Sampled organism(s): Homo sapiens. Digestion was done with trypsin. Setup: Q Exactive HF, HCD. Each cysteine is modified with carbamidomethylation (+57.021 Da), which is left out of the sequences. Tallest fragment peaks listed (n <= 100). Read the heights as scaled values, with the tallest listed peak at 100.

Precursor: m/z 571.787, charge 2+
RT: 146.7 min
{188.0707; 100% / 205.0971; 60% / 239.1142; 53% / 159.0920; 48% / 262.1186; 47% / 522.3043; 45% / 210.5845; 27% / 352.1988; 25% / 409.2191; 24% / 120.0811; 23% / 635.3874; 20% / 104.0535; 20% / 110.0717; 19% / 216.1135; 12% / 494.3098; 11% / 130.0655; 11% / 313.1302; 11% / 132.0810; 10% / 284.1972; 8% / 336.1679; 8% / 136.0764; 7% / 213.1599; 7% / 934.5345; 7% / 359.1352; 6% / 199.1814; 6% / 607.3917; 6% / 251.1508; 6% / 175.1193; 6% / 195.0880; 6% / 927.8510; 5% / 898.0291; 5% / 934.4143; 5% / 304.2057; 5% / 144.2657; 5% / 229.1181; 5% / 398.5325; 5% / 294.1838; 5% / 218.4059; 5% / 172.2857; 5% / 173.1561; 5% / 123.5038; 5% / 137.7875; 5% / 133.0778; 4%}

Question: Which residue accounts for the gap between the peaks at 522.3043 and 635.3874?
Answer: Gap: 113.0831 | Match: leucine or isoleucine (L/I) | Residue mass: 113.0841

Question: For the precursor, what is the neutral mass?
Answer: Mass (neutral) 1141.559 Da, computed as (m/z − 1.00728) × 2.

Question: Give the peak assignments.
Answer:
* 205.0971 = y1
* 239.1142 = b2
* 159.0920 = imm. W
* 262.1186 = y2
* 522.3043 = b5
* 352.1988 = b3
* 409.2191 = b4
* 635.3874 = b6
* 104.0535 = imm. M
* 110.0717 = imm. H
* 494.3098 = a5
* 284.1972 = int LGL
* 359.1352 = y3-H2O
* 607.3917 = a6
* 251.1508 = int HL

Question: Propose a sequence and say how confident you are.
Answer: THLGLIMDGW - 0.99

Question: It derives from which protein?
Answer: Phosphatidylinositol-3-phosphatase SAC1 (SACM1L, Q9NTJ5), residues 466 to 475.

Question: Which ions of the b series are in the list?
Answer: b2, b3, b4, b5 and b6.

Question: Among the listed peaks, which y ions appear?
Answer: y1 and y2.